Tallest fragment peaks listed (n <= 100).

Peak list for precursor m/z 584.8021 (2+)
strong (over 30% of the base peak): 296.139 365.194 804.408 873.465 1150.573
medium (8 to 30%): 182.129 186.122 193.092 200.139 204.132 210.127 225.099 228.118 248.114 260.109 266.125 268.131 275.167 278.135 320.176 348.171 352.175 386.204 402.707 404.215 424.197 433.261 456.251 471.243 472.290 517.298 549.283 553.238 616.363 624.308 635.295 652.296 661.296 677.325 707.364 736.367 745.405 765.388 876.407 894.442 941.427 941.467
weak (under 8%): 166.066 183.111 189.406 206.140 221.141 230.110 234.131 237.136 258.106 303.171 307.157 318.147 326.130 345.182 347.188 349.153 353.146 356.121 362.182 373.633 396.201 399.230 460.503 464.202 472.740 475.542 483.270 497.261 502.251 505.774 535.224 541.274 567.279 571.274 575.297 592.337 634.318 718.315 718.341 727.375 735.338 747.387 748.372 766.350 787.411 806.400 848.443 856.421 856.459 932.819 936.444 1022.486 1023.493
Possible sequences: {"ASHQEVLEAGK": "firm"}
Modifications: none; Formula: C49H81N15O18; Calculated mass: 1167.5884 Da; Intensity explained: 35%; Protein: Purine nucleoside phosphorylase (Pnp, P85973)
Identified fragments:
- y(2)-H2O, 186.12
- y(2), 204.13
- int(EAG), 258.11
- y(3), 275.17
- b(3), 296.14
- b(6)-NH3++, 318.15
- y(4)-H2O, 386.20
- a(4), 396.20
- y(4), 404.22
- b(4), 424.20
- int(EVLE), 471.24
- y(9)-NH3++, 497.26
- y(9)++, 505.77
- y(5), 517.30
- b(5)-H2O, 535.22
- y(10)++, 549.28
- b(5), 553.24
- y(6), 616.36
- a(6), 624.31
- b(6), 652.30
- y(7), 745.41
- b(7)-H2O, 747.39
- b(7)-NH3, 748.37
- b(7), 765.39
- y(8), 873.47
- b(8)-H2O, 876.41
- b(8), 894.44
- b(10), 1022.49
- b(10) isotope, 1023.49
Likely also present: QVHPDTGISSK [z=2] - b(3) 365.19, b(7) 735.34, y(8) 804.41, y(9) 941.47

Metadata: The origin of the sample is Rattus norvegicus. Conditions of this sample: strain: Sprague-Dawley; material: liver tissue. The protein sample was treated with trypsin for digestion. Spectrometer: impact II.